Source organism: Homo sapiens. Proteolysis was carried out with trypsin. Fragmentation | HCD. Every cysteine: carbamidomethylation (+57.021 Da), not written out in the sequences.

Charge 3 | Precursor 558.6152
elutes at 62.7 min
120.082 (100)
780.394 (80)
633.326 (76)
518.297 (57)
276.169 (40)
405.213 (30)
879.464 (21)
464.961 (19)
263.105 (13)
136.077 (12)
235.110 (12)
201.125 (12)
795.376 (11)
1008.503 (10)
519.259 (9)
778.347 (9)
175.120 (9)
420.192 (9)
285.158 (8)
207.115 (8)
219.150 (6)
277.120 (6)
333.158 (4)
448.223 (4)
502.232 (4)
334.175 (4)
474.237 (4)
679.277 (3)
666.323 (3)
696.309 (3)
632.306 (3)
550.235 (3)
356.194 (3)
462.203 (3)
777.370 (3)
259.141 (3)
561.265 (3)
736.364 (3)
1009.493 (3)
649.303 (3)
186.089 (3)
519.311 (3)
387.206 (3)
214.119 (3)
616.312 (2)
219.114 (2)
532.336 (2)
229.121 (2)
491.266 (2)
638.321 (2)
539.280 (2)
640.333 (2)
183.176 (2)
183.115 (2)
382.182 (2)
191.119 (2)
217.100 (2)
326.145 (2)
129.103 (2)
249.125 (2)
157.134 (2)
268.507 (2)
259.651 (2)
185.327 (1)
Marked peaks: 120.082 (Imm-F), 136.077 (Imm-Y), 175.120 (y1), 186.089 (int NA), 191.119 (int AF-28), 201.125 (int EV-28), 207.115 (a2), 214.119 (int VN), 217.100 (b2-18), 219.114 (int AF), 229.121 (int EV), 235.110 (b2), 249.125 (int FE-28), 259.141 (y2-17), 259.651 (y4(2+)), 263.105 (int FD), 276.169 (y2), 277.120 (int FE), 285.158 (int AVN), 333.158 (int NAF), 334.175 (b3), 356.194 (int AVNA), 405.213 (y3), 448.223 (b4), 462.203 (int NAFE), 491.266 (a5), 502.232 (b5-17), 518.297 (y4), 519.259 (b5), 633.326 (y5), 649.303 (b6-17), 666.323 (b6), 778.347 (b7-17), 780.394 (y6), 795.376 (b7), 879.464 (y7), 1008.503 (y8)
Likeliest peptide: YAVNAFEVFDIETR - very high
Backbone bonds with an ion: 12 of 13 | Taxon: Homo sapiens | Order taken from the database: Y1-A2